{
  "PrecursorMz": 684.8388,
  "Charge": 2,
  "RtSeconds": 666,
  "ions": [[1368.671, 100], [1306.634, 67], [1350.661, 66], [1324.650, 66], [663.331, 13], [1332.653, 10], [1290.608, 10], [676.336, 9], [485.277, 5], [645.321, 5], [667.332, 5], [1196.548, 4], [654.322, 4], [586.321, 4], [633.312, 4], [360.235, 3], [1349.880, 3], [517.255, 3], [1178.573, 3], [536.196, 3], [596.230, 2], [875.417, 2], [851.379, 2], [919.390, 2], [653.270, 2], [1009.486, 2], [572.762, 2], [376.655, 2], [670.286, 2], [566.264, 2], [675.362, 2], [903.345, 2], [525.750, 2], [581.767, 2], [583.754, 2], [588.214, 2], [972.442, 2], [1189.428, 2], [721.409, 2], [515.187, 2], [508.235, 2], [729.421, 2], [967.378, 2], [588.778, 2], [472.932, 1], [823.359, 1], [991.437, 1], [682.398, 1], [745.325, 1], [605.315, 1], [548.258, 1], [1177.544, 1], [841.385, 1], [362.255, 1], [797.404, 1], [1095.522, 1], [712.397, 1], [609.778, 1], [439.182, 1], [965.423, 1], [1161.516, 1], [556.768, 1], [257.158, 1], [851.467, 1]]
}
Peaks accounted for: -
Suggested sequence: no peptide assigned

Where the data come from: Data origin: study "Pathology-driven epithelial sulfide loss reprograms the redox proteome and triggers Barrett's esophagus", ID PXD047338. The sample was taken from Homo sapiens. Conditions of this sample: material: esophageal biopsy. Digestion protease: trypsin. Acquisition instrument: timsTOF Pro 2.